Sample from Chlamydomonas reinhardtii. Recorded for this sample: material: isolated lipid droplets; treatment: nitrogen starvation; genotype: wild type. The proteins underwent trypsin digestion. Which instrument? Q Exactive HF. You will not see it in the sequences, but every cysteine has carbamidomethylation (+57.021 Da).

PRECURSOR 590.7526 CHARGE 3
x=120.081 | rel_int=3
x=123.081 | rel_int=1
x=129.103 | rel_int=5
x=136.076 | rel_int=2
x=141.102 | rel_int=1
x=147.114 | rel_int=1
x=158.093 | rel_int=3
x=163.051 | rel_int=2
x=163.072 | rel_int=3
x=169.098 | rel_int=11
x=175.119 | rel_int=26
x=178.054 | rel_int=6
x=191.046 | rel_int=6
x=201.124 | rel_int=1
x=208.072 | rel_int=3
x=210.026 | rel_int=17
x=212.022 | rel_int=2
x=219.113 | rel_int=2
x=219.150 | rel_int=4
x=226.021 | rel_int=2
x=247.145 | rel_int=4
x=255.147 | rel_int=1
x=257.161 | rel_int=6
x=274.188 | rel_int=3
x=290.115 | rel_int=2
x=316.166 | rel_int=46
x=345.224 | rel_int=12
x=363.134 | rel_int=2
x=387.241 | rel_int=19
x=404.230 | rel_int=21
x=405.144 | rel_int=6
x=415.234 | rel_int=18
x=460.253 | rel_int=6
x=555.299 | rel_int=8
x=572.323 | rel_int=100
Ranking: unknown